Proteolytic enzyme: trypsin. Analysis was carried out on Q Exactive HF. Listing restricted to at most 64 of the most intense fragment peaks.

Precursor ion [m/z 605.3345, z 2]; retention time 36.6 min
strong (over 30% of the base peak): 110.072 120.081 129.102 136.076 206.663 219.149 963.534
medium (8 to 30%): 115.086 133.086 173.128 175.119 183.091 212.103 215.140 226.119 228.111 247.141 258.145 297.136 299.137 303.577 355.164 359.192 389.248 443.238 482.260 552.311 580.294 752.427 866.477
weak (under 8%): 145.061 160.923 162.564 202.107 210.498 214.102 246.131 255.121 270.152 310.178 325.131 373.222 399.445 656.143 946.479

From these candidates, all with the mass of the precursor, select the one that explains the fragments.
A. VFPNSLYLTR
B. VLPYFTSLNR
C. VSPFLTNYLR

A, namely VFPNSLYLTR.

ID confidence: confident, 99%
Interpreted peaks: imm F at 120.081, imm Y at 136.076, y(1) at 175.119, int(PN) at 212.103, int(LT) at 215.140, a(2) at 219.149, b(2) at 247.141, y(3) at 389.248, y(8)^2 at 482.260, y(4) at 552.311, y(6) at 752.427, y(7) at 866.477, y(8)-NH3 at 946.479, y(8) at 963.534